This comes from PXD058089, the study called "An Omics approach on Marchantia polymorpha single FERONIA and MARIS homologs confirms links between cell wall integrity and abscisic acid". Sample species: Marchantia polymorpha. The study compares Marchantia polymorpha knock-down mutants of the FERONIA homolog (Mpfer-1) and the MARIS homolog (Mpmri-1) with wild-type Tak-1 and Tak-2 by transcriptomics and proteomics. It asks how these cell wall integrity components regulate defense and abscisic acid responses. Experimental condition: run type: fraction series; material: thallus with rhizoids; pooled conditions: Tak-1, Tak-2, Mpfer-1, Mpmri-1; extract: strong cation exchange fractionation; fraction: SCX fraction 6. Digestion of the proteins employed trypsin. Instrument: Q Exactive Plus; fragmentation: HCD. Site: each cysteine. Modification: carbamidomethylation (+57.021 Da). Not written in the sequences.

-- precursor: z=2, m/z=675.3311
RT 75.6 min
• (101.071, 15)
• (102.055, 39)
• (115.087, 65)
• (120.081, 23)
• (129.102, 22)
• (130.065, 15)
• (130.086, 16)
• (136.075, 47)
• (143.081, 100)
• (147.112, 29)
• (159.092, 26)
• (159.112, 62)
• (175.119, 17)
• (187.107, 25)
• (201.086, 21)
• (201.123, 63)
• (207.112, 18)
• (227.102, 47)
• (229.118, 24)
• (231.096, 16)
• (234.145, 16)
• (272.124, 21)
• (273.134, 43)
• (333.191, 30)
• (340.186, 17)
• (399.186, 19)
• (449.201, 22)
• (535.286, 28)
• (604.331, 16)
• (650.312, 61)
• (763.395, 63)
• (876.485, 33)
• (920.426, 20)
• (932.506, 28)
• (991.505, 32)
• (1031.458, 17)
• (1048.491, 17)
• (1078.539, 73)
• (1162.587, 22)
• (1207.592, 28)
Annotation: 102.055: immonium E, 115.087: a2, 129.102: y1-H2O, 130.086: y1-NH3, 143.081: b2, 147.112: y1, 159.092: immonium W, 201.086: int AE, 201.123: int DL-CO, 229.118: int DL, 272.124: b3, 333.191: y2, 535.286: y4, 650.312: y5, 763.395: y6, 876.485: y7, 991.505: y8, 1078.539: y9
First choice: AAESDLLDTTWK
Est. probability: 0.99
Also possible: none close
Molecular formula: C59H92N14O22
Intensity explained: 58%
Backbone bonds with an ion: 9 of 11
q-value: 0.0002
From protein: Ferredoxin--nitrite reductase, chloroplastic (Mp_3g24720, A0AAF6B4F9)
Position in protein: 400-411
Protein's organism: Marchantia polymorpha